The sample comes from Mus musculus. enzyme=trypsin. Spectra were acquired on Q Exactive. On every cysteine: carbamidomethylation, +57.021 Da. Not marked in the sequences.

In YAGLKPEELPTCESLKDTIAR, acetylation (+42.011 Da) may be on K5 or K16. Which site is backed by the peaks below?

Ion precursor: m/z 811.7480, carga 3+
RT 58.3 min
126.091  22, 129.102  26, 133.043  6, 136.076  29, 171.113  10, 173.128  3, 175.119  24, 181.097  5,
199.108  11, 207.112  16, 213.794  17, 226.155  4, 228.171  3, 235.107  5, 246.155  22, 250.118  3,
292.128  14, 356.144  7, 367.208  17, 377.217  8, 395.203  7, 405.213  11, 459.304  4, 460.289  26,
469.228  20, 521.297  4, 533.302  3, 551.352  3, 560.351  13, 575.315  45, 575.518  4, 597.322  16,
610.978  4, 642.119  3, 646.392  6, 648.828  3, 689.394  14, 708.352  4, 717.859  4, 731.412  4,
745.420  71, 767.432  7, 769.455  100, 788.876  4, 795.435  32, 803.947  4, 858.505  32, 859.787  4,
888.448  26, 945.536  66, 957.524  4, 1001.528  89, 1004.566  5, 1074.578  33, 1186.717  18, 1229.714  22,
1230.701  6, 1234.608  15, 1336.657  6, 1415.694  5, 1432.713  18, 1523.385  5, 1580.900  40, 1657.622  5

Modified at K16: YAGLKPEELPTCESLK(ac)DTIAR. The ion evidence from y6+ at 745.420, y8+ at 945.536 and b9+ at 1001.528 matches a modified K16 and not a modification on K5.

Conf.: 99%
Peak labels: K(ac)-NH3 immonium = 126.091; C(cam) immonium = 133.043; Y immonium = 136.076; internal GL = 171.113; y1+ = 175.119; internal PT-H2O = 181.097; internal PT = 199.108; a2+ = 207.112; internal KP = 226.155; b2+ = 235.107; y2+ = 246.155; b3+ = 292.128; internal PEE = 356.144; a4+ = 377.217; b4+ = 405.213; y4+ = 460.289; internal PEEL = 469.228; b5+ = 533.302; y5+ = 575.315; y6+ = 745.420; y7+ = 858.505; b8+ = 888.448; y8+ = 945.536; b9+ = 1001.528; y9+ = 1074.578; y10+ = 1234.608; y12-NH3+ = 1415.694; y12+ = 1432.713